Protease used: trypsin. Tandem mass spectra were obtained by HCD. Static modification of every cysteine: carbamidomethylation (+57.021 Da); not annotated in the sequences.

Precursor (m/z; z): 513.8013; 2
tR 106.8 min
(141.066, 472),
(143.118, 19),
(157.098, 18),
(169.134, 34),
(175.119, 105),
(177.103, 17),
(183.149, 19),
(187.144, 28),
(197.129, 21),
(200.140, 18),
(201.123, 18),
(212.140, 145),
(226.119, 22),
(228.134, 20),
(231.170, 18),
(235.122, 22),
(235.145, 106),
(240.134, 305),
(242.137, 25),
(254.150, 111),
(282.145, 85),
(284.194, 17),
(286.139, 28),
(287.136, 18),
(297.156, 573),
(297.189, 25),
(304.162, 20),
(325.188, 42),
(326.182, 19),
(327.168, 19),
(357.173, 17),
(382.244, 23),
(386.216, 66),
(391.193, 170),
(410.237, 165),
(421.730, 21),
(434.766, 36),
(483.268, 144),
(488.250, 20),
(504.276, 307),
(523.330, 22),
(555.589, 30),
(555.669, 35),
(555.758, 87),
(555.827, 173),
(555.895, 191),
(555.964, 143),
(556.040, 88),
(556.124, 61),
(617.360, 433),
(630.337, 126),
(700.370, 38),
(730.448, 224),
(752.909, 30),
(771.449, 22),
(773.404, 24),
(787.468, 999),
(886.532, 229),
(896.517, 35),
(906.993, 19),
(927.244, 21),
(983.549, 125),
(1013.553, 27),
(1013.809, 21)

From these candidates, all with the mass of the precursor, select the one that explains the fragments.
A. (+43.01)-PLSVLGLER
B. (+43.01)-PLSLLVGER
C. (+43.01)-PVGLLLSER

C fits best. Looking at matched b and y ions, we get 5 for A, 5 for B and 13 for C.

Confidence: confident, 99%
Assigned peaks: 141.066: b1 | 157.098: VG internal | 175.119: y1 | 201.123: LS internal | 212.140: a2 | 240.134: b2 | 284.194: GLL internal | 287.136: y2-NH3 | 297.156: b3 | 304.162: y2 | 382.244: a4 | 391.193: y3 | 410.237: b4 | 434.766: y8-H2O^2+ | 504.276: y4 | 523.330: b5 | 617.360: y5 | 730.448: y6 | 787.468: y7 | 886.532: y8